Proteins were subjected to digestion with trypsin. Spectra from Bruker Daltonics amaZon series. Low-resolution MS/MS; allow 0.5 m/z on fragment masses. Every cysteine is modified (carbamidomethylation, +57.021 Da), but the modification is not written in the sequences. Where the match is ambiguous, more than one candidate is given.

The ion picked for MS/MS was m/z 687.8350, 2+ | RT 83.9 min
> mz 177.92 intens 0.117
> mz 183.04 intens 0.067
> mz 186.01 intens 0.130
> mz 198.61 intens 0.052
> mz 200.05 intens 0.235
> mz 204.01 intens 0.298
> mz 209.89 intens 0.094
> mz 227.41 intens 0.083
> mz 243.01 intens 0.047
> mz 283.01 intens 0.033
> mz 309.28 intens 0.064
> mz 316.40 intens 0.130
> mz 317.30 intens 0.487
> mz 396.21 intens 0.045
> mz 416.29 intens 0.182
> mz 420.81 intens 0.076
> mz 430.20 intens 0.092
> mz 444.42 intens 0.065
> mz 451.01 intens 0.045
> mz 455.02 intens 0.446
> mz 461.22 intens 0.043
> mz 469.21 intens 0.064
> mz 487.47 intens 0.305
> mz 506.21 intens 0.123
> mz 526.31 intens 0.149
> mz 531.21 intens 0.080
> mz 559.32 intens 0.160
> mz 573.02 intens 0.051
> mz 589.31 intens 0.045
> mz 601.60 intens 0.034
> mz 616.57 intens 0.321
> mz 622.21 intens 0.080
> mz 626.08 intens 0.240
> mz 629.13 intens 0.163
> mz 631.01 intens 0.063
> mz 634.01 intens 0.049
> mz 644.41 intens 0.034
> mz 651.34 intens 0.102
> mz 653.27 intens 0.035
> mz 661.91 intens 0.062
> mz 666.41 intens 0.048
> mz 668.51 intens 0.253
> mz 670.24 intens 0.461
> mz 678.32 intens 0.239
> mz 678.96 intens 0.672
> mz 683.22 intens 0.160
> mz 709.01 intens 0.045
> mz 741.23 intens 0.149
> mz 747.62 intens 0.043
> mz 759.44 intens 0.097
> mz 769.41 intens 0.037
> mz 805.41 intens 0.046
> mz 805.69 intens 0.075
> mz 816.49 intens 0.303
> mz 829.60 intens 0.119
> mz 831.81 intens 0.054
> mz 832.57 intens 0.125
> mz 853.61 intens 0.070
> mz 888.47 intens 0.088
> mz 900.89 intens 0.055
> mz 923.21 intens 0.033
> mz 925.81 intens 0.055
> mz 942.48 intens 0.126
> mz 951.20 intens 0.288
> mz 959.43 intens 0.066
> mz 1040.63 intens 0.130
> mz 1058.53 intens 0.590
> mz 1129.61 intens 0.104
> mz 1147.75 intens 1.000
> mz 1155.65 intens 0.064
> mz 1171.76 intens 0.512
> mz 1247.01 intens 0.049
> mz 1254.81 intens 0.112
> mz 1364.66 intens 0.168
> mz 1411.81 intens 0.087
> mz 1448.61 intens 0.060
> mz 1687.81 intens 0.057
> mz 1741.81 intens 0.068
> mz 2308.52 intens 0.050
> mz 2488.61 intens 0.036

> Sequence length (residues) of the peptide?
13 residues.

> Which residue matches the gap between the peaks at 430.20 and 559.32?
The distance between the peaks is 129.12, which fits the residue mass of glutamate (E), 129.04.

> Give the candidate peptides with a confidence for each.
NLSDEEAEAVIGK (confidence 99%)

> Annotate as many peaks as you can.
y2-18 = 186.01, a2 = 200.05, y2 = 204.01, y3 = 317.30, y4 = 416.29, b4 = 430.20, y5 = 487.47, a5 = 531.21, b5 = 559.32, y6 = 616.57, y12^2 = 631.01, b6-18 = 670.24, precursor-18^2 = 678.96, b7-18 = 741.23, b7 = 759.44, y8 = 816.49, b8 = 888.47, b9-17 = 942.48, b9 = 959.43, b10-18 = 1040.63, b10 = 1058.53, y11-18 = 1129.61, y11 = 1147.75, b11 = 1171.76

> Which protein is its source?
Catalase (katA, A0A975BAE3), residues 224 to 236.

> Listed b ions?
b4, b5, b7, b8, b9, b10 and b11.

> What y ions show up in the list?
y2, y3, y4, y5, y6, y8, y11 and y12.